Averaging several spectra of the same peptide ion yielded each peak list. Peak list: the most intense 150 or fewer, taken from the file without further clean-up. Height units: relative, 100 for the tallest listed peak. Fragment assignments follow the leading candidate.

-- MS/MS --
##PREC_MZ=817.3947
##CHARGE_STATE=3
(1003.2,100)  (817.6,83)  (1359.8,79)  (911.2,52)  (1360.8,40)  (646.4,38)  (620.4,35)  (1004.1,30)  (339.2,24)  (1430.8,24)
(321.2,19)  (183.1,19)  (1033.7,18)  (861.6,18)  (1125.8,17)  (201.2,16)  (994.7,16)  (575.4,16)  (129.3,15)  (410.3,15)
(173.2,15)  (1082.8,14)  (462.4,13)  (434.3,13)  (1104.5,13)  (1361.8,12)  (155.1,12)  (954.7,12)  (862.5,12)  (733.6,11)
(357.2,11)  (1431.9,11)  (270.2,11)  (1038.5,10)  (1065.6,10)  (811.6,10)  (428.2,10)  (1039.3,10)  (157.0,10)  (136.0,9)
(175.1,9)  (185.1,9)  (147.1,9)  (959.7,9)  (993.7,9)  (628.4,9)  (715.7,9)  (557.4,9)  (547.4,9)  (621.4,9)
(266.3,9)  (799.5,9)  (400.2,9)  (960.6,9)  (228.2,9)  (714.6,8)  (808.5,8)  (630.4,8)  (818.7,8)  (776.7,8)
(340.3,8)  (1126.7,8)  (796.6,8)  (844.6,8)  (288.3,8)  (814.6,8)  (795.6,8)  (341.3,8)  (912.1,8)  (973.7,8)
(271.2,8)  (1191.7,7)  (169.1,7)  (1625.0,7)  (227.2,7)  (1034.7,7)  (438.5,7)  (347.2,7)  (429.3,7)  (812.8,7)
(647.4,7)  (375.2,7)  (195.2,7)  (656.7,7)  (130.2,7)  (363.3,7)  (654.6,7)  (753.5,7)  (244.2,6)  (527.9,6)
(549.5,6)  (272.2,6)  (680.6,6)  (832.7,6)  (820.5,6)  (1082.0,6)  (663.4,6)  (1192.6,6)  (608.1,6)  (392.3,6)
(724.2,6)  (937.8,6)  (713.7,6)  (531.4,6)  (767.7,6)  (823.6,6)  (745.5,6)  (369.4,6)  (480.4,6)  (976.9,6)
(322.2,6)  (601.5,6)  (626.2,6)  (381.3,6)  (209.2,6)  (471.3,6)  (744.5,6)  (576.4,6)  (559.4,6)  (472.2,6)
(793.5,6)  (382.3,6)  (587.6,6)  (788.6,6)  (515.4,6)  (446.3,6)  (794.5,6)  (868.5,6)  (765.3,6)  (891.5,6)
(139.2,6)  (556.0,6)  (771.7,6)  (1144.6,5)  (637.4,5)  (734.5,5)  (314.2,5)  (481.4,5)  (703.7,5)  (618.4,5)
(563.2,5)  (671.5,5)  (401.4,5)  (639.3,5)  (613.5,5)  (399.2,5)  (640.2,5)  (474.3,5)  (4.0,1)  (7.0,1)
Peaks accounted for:
a(2): 173.2
y(1): 175.1
b(2)-H2O: 183.1
b(2): 201.2
b(3)-H2O: 270.2
b(3): 288.3
b(4)-H2O: 357.2
b(4): 375.2
b(5)-H2O: 428.2
y(4): 434.3
b(5): 446.3
a(6): 515.4
y(17) 3+: 575.4
y(5): 620.4
y(5) M+1: 621.4
b(7): 630.4
y(13) 2+: 680.6
y(6): 733.6
y(6) M+1: 734.5
b(18) 2+: 795.6
b(9)-H2O: 808.5
parent-H2O 3+: 811.6
y(7): 861.6
y(18) 2+: 911.2
y(19) 2+: 954.7
y(20) 2+: 1003.2
y(9): 1033.7
y(9) M+1: 1034.7
y(21) 2+: 1038.5
y(10): 1104.5
y(23) 2+: 1125.8
y(11): 1191.7
y(11) M+1: 1192.6
y(13): 1359.8
y(13) M+1: 1360.8
y(14): 1430.8
y(14) M+1: 1431.9
Peptide call: EASSAPSPVGHAPASAGDQIWSATR - 0.99
Modified residues: none
Chemical formula: C104H160N32O37
Calculated mass: 2449.1622 Da
Stretches of unproven order: E1-A2, V9-H11, P13-A14, G17-D18, S22-T24

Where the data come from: Sample organism: Zea mays. Peptide fragmentation: HCD. MS2 resolution: low (0.5 m/z tolerance).